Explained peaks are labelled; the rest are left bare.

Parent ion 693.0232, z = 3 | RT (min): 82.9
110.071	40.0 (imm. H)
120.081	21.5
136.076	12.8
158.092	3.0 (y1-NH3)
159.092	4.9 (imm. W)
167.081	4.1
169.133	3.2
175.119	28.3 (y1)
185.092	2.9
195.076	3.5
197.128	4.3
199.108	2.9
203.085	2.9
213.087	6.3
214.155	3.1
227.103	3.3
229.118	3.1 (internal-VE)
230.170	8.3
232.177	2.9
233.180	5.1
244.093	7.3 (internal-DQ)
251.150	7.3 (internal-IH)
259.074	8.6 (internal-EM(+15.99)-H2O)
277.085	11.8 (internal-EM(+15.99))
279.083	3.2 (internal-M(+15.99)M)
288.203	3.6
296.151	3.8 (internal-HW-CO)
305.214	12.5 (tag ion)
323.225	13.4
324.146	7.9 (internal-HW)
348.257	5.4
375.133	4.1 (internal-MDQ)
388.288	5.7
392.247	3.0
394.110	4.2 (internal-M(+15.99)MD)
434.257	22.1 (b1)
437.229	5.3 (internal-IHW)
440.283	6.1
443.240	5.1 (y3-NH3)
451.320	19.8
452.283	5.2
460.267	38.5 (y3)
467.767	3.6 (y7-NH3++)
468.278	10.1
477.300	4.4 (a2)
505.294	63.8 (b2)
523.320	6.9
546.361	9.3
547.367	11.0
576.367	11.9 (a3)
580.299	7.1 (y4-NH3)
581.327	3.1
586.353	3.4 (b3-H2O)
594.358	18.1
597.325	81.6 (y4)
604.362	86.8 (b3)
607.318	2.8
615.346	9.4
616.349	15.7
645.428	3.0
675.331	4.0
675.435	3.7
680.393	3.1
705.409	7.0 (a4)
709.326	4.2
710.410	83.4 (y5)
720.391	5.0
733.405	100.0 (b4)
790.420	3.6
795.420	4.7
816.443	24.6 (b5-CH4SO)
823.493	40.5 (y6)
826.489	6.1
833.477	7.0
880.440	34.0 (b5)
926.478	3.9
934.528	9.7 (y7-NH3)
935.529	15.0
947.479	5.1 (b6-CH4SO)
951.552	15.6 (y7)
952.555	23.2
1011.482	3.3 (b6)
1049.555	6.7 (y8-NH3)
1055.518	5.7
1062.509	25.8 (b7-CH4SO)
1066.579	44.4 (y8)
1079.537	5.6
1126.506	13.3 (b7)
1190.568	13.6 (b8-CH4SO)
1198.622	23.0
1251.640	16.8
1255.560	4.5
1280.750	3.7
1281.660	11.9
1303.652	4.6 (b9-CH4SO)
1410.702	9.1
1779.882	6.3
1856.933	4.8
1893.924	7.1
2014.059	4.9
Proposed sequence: (+304.21)-EAVEM(+15.99)MDQIIHWVR - 90% / (+304.21)-EAVEMM(+15.99)DQIIHWVR - 10%
The peaks do not settle the modification site.
PTMs: a TMTpro tag on the N-terminus and oxidation on M5 | Molecular formula: C85[13C]7H146N22[15N]2O26S2 | Precursor mass error: +1.0 ppm | Matched intensity: 68% | Bonds covered: 12 of 13 | Protein match: N-acylglucosamine 2-epimerase (Renbp, P51607) | Residues: 146-159 | Neutral mass: 2076.048 Da

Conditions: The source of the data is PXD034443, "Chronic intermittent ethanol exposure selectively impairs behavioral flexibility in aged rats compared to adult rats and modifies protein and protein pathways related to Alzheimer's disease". Sample origin: Rattus norvegicus. Sample details: material: hippocampus; time: aged (70 weeks old at start); tmt mix: ethanol gavage and water gavage rats; fraction: 24. The protease here was trypsin. The instrument used was Q Exactive HF.